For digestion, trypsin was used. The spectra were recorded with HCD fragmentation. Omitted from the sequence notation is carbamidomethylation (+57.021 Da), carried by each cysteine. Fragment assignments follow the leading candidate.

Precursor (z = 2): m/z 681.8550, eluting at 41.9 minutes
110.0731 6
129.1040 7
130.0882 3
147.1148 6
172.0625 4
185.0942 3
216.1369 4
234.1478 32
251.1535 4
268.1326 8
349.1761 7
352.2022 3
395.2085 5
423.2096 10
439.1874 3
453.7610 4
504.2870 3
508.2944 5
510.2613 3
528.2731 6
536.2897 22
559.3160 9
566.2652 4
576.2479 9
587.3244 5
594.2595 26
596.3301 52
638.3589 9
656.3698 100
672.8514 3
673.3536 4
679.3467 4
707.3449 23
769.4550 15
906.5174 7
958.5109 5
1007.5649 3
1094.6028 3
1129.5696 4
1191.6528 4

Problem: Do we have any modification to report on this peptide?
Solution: Yes, the peptide bears acetylation on the N-terminus.

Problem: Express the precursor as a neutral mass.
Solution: The calculation (m/z − 1.00728) × 2 returns 1361.695 Da.

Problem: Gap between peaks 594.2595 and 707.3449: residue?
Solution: Spacing 113.0854 -> leucine or isoleucine (L/I), residue mass 113.0841.

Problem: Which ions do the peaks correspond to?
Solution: {"imm H": 110.0731, "y1-H2O": 129.1040, "y1-NH3": 130.0882, "y1": 147.1148, "b1": 172.0625, "int. PS": 185.0942, "y2-H2O": 216.1369, "y2": 234.1478, "int. HI": 251.1535, "y3": 349.1761, "int. THI": 352.2022, "b4-H2O": 439.1874, "y8²⁺": 453.7610, "y9²⁺": 504.2870, "int. PPLDS": 510.2613, "int. PSTHI": 536.2897, "y5": 559.3160, "a5": 566.2652, "b5-H2O": 576.2479, "y11-H2O²⁺": 587.3244, "b5": 594.2595, "y11²⁺": 596.3301, "y6-H2O": 638.3589, "y6": 656.3698, "precursor-H2O²⁺": 672.8514, "precursor-H2O²⁺ M+1": 673.3536, "a6": 679.3467, "b6": 707.3449, "y7": 769.4550, "y8": 906.5174, "y9": 1007.5649, "y10": 1094.6028, "b10": 1129.5696, "y11": 1191.6528}

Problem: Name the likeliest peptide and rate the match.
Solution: [Acetyl]-EPSTHIPPLDSK (confidence 0.99)